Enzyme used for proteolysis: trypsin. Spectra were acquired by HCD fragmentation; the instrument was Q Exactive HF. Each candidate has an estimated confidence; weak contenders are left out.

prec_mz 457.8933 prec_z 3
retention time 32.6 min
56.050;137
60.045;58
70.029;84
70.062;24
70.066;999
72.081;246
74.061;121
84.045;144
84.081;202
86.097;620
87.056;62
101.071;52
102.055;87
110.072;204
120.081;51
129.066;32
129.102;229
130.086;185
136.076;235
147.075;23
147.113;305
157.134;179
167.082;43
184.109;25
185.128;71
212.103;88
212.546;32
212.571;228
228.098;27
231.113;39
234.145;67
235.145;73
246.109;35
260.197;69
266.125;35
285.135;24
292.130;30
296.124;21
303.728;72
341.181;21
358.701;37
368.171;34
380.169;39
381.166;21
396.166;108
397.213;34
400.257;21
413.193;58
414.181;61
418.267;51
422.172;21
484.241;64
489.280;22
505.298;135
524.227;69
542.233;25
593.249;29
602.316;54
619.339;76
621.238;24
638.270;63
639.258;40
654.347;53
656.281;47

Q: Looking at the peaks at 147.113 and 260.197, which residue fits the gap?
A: For a gap of 113.084, the match is leucine or isoleucine (L/I), with residue mass 113.084.

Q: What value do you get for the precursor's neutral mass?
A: First m/z − 1.00728, then × 3: 1370.658 Da.

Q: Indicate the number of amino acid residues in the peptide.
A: 12 amino acid residues.

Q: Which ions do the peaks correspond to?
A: 147.11 y1+ +K, 74.06 y1++, 260.20 y2+ +L, 418.27 y4+ +GT, 505.30 y5+ +S, 619.34 y6+ +N, 358.70 y7++ +P, 414.18 b3+ +EFH, 542.23 b4+ +Q, 656.28 b5+ +N, 129.10 y1-H2O+, 130.09 y1-NH3+, 400.26 y4-H2O+, 602.32 y6-NH3+, 396.17 b3-H2O+, 524.23 b4-H2O+, 638.27 b5-H2O+, 639.26 b5-NH3+, 102.06 a1+, 184.11 int NP-CO, 212.10 int NP, 228.10 int SGT-H2O, 246.11 int SGT, 266.13 int HQ, 285.14 int FH, 380.17 int HQN, 413.19 int FHQ, 60.05 immonium S, 70.07 immonium P, 84.05 immonium E-H2O, 84.08 immonium K-NH3, 86.10 immonium L/I, 87.06 immonium N, 101.07 immonium Q, 110.07 immonium H, 120.08 immonium F

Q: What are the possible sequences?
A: EFHQNPNSGTLK
Confidence: almost certain, 99%
Not ruled out: nothing close

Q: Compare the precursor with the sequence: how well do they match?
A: Referenced to the computed m/z of 457.8932, the error is +0.1 ppm.

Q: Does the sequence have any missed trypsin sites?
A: Zero.